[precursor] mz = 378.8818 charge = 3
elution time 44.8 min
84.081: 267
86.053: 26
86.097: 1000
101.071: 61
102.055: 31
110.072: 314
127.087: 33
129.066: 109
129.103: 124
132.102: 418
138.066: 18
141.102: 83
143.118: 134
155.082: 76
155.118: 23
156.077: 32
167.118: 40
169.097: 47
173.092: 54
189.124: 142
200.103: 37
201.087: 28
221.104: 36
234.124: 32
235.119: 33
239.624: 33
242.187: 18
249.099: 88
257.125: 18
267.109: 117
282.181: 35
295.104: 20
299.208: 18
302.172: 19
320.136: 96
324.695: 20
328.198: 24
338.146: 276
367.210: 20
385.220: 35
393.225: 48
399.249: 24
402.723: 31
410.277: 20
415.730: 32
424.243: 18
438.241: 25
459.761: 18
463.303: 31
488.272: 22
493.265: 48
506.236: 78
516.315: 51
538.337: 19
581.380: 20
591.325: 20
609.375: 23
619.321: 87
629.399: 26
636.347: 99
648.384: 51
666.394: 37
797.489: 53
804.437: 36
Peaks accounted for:
84.08 → immonium K-NH3
86.10 → immonium L/I
101.07 → int AG-CO
102.06 → immonium E
110.07 → immonium H
129.07 → int AG
132.10 → y1
141.10 → int PA-CO
169.10 → int PA
173.09 → a2
189.12 → y2
200.10 → int AGA
201.09 → b2
235.12 → int HP
242.19 → int LK
249.10 → int EH-H2O
257.13 → int AGAG
267.11 → int EH
282.18 → int PAL
320.14 → b3-H2O
328.20 → int KAGA
338.15 → b3
399.25 → y9^2
410.28 → int PALK
438.24 → b9^2
493.27 → b11-H2O^2
506.24 → b5
516.32 → y6
538.34 → int PALKAG
591.33 → a6
619.32 → b6
629.40 → y7
797.49 → y9
Proposed peptide: AEHPALKAGAGL
Probability correct: 0.98
Also possible: none
Modifications: none | Formula: C50H83N15O15 | Mass error: +3.8 ppm | Share of listed intensity explained: 76% | Bond coverage: 7 of 11 | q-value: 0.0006 | Taxon: Homo sapiens | Precursor neutral mass: 1133.624 Da | Order not shown by the fragments: A1-E2, P4-A5, K7-G9

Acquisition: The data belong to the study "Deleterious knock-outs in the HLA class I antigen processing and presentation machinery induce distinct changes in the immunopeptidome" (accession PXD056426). The sample was taken from Homo sapiens. Experimental condition: strain: HAP1; material: cultured cells; extract: HLA class I immunopeptides (W6/32 immunoprecipitation). There was no protease digestion in this experiment. Peptides were fragmented with HCD and the spectra were recorded on Q Exactive HF.